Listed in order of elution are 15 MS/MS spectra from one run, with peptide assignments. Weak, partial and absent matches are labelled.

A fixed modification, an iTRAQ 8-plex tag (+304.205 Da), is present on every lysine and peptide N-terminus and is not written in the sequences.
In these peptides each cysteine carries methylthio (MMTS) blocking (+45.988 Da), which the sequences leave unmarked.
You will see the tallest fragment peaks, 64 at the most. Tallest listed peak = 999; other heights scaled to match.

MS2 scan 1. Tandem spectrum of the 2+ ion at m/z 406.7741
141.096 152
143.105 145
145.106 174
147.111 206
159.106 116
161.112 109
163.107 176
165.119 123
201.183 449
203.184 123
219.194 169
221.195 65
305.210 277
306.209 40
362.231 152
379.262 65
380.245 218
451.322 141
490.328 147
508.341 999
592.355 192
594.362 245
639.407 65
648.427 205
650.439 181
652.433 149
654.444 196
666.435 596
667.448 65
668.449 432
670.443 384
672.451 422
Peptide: none found

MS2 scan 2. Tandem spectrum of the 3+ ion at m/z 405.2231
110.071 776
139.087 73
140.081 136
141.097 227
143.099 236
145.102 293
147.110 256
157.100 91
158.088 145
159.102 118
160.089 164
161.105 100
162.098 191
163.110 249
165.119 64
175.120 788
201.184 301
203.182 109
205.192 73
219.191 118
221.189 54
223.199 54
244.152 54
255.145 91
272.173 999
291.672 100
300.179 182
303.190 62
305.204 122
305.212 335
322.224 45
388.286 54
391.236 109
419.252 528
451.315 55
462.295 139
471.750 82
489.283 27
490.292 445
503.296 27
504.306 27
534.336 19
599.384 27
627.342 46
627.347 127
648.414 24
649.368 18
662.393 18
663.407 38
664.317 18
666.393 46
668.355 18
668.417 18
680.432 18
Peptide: NAHVTDPR
Probability: 40%
Not ruled out: something unlisted, probability 60%
Peak annotations: 175.12 -> y1+, 272.17 -> y2+, 419.25 -> b1+, 490.29 -> b2+, 627.35 -> b3+, 471.75 -> b6++, 255.15 -> y2-NH3+, 462.30 -> a2+, 110.07 -> imm(H), 305.21 -> intact tag

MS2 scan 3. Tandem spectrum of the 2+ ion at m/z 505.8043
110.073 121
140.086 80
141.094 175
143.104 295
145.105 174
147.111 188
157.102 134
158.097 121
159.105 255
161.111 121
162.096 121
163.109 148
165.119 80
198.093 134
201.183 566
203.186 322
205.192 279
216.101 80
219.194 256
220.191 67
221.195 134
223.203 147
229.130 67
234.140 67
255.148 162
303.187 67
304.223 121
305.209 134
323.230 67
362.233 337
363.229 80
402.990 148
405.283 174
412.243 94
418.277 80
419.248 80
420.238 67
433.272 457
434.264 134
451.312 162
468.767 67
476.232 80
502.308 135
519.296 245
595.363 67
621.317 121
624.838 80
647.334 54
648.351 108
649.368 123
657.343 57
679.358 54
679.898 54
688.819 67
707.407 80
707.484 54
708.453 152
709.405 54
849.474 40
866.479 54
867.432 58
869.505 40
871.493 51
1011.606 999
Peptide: no confident match

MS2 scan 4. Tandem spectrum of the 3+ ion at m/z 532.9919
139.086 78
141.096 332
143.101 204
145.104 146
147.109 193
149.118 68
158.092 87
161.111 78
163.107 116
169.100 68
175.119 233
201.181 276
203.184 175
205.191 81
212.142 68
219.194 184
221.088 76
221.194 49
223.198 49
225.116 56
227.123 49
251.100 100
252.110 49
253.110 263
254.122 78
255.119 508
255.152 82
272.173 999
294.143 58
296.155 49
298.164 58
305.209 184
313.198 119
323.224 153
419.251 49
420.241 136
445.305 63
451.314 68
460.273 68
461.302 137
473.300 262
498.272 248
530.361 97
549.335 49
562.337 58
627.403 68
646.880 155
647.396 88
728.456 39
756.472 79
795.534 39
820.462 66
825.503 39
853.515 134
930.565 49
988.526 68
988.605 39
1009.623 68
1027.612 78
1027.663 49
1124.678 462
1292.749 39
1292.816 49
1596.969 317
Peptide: no confident match

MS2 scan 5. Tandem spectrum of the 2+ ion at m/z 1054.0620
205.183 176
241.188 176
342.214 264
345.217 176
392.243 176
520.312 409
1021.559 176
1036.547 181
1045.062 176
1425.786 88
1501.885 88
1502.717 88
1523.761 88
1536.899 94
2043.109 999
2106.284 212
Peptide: no confident match

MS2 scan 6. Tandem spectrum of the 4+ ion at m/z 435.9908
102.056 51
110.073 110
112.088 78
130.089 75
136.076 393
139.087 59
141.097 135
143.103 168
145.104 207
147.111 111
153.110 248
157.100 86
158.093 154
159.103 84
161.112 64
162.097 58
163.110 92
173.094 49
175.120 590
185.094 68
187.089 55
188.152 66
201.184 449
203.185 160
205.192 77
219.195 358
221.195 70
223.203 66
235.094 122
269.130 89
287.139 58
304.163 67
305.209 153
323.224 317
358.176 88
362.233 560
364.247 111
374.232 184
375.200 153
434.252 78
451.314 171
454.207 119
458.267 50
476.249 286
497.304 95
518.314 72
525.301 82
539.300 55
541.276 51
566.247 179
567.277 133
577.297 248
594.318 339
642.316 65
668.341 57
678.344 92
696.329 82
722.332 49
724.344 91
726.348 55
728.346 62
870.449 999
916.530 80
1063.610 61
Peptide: unidentified

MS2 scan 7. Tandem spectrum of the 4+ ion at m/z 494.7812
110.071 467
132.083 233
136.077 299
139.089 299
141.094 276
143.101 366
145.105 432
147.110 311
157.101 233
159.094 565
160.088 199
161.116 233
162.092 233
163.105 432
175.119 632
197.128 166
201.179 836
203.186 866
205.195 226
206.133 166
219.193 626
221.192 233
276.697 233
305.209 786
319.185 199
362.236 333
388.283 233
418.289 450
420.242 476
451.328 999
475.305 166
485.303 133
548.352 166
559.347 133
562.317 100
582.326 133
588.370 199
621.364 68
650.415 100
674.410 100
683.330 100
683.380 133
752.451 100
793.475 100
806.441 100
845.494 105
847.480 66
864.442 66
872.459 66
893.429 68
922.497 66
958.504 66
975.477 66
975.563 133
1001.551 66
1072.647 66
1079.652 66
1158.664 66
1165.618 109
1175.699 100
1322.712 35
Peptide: no reliable match

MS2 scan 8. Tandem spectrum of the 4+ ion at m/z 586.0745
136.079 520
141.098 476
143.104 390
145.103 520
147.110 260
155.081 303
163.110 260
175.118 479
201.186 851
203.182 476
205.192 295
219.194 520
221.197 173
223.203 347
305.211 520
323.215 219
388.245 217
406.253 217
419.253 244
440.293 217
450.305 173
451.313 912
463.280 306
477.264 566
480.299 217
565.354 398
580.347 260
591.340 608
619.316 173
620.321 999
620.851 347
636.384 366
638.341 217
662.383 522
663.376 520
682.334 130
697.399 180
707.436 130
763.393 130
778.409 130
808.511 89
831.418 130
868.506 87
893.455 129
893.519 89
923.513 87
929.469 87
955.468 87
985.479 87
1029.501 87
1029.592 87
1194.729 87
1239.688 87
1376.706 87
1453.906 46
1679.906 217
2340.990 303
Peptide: none found

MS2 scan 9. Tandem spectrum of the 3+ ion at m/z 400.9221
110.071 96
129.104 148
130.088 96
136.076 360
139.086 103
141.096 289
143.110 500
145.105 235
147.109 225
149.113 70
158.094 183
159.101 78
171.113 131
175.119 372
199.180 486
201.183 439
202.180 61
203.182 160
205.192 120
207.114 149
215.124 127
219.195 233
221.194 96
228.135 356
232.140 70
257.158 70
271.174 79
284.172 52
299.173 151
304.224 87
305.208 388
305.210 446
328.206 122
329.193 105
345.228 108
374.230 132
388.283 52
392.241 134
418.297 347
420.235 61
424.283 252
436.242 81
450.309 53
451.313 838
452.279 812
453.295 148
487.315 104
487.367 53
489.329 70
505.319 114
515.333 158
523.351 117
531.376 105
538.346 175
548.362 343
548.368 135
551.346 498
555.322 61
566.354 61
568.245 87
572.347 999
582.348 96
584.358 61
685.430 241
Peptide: IEIPVIGR
Probability: 30%
Not ruled out: ILEVLPGR, probability 5%; something unlisted, probability 65%
The evidence is split between these peptides.
Peak annotations, taking the likeliest candidate: 175.12 -> y1+, 232.14 -> y2+, 345.23 -> y3+, 271.17 -> y5++, 392.24 -> y7++, 418.30 -> b1+, 158.09 -> y1-NH3+

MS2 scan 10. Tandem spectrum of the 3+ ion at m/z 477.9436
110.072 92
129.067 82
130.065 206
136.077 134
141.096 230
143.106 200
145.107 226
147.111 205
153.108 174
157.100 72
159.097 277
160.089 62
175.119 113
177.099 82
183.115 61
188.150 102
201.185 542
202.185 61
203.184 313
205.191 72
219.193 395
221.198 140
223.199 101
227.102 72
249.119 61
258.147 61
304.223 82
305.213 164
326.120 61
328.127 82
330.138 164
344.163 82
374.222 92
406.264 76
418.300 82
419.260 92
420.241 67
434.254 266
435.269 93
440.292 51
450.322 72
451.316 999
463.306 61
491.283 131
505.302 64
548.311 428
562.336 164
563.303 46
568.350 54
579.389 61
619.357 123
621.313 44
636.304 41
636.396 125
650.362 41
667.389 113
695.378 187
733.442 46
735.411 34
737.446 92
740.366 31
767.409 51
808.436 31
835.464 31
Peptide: WGFTGQK
Probability: 80%
Not ruled out: something unlisted, probability 20%
Peak annotations: 451.32 -> y1+, 636.40 -> y3+, 737.45 -> y4+, 548.31 -> b2+, 695.38 -> b3+, 667.39 -> a3+, 305.21 -> intact tag

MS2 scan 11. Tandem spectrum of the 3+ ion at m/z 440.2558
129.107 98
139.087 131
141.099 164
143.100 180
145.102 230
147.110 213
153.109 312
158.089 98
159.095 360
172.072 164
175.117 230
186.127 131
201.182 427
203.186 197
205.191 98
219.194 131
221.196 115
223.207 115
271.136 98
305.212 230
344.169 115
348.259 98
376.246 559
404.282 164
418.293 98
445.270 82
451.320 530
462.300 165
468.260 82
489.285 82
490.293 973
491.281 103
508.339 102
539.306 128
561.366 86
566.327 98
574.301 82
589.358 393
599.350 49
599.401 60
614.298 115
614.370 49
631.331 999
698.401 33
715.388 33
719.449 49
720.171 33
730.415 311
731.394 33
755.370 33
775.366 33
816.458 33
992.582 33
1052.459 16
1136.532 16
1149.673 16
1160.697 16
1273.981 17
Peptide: ANVVGNVWR
Probability: 90%
Peak annotations: 175.12 -> y1+, 574.30 -> y4+, 631.33 -> y5+, 376.25 -> b1+, 490.29 -> b2+, 589.36 -> b3+, 158.09 -> y1-NH3+, 344.17 -> y2-NH3+, 614.30 -> y5-NH3+, 348.26 -> a1+, 462.30 -> a2+, 561.37 -> a3+, 172.07 -> GN internal, 271.14 -> VGN internal, 159.10 -> imm(W), 305.21 -> intact tag

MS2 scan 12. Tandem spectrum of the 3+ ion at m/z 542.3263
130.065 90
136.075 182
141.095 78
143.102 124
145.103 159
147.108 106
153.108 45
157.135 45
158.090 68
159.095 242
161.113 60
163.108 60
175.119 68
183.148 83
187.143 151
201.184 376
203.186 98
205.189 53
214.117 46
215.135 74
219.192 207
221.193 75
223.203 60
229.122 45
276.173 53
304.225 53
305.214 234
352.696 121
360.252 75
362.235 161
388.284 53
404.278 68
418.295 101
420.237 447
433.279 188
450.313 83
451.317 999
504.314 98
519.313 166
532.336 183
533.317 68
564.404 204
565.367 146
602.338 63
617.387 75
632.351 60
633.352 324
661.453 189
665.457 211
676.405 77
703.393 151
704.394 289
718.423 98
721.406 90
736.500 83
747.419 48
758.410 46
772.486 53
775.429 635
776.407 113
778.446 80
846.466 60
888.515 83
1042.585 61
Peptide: GAVWGATLNK
Probability: 95%
Peak annotations: 451.32 -> y1+, 565.37 -> y2+, 362.24 -> b1+, 433.28 -> b2+, 532.34 -> b3+, 718.42 -> b4+, 775.43 -> b5+, 846.47 -> b6+, 1042.59 -> b8-H2O+, 159.10 -> imm(W), 305.21 -> intact tag

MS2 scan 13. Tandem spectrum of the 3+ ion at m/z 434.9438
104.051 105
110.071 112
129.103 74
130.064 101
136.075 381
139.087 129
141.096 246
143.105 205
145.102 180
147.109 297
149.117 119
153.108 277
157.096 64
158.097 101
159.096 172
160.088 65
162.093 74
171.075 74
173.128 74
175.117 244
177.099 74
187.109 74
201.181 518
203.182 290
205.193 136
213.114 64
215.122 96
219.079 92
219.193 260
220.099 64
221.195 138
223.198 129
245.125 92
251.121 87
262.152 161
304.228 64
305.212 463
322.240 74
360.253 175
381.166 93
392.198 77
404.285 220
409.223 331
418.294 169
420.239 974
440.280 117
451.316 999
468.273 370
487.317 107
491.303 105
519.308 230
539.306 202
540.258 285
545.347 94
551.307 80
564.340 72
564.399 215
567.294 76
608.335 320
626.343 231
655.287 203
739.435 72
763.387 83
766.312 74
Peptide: unassigned

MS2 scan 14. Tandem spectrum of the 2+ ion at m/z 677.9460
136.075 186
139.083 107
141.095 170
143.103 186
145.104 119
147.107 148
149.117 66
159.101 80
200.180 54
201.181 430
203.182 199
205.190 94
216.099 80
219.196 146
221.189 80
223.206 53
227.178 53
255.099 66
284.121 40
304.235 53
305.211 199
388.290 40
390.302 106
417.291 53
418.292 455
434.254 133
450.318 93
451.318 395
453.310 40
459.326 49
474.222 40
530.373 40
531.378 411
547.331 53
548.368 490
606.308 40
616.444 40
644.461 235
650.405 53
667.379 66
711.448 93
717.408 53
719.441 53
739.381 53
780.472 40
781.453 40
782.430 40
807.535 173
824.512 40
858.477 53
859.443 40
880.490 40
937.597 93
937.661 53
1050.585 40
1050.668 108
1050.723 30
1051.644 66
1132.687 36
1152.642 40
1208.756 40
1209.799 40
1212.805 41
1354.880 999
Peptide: no reliable match

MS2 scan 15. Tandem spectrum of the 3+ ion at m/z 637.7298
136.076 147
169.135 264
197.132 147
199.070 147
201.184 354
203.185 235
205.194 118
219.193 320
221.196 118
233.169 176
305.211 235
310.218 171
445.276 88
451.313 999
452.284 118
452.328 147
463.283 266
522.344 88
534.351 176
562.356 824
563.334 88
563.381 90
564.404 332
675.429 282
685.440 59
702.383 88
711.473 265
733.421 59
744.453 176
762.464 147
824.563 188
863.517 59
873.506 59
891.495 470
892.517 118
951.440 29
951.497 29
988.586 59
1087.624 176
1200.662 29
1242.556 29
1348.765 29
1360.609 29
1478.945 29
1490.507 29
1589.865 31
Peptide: not identified

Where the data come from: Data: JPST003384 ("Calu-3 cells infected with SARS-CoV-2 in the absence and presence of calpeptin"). This one is from Homo sapiens. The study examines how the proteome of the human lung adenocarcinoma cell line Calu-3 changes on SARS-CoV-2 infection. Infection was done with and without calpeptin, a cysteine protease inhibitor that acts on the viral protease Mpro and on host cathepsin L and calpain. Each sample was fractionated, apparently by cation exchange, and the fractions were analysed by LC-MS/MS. The sample: strain: Calu-3; material: cells. Proteolysis: trypsin. Measurements were performed with TripleTOF 5600 as the instrument.